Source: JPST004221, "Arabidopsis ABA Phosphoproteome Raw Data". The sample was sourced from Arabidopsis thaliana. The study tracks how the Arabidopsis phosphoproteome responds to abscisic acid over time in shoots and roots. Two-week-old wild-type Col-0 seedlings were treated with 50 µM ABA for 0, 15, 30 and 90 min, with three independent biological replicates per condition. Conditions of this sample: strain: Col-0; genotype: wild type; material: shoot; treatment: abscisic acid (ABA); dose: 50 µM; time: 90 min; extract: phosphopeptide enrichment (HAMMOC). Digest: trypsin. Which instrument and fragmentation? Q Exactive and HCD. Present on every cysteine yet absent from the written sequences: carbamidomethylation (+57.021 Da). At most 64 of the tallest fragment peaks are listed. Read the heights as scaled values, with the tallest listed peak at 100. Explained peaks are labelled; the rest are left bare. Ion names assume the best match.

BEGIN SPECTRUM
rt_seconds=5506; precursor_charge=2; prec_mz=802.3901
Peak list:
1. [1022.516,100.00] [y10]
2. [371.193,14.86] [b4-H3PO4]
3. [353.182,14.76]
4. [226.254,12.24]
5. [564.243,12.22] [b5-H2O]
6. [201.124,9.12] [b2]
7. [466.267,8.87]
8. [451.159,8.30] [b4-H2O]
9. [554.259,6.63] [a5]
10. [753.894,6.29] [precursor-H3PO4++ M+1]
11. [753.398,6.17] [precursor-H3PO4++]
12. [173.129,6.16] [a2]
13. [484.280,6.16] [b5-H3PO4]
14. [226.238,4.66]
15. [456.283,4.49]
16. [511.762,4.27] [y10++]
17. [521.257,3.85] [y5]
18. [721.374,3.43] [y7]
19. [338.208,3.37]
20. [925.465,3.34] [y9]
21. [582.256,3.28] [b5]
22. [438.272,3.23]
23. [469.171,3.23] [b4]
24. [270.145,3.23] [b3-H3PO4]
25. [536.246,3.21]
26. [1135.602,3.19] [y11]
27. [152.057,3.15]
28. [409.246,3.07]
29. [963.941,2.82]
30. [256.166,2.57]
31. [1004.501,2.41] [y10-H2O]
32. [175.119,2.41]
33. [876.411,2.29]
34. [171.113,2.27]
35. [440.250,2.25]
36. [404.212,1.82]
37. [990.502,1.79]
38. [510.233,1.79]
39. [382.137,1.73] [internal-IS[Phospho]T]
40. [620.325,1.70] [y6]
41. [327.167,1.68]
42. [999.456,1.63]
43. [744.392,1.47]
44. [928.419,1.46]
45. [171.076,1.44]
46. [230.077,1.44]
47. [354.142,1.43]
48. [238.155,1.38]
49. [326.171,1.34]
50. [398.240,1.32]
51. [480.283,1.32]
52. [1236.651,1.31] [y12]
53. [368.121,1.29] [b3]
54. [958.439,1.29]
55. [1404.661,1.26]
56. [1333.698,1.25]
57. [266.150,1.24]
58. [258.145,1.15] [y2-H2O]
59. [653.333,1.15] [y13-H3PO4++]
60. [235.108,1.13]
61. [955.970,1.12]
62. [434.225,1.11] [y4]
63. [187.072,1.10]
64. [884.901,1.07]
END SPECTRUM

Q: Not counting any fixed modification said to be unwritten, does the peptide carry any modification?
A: Yes, this peptide carries phosphorylation on S3.

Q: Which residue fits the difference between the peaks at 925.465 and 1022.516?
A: Gap 97.051: proline (P), residue mass 97.053.

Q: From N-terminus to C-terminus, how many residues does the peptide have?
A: Residue count: 15.

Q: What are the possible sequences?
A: {"SIS[Phospho]TIPGFTVSSAEK": "high, 90%"}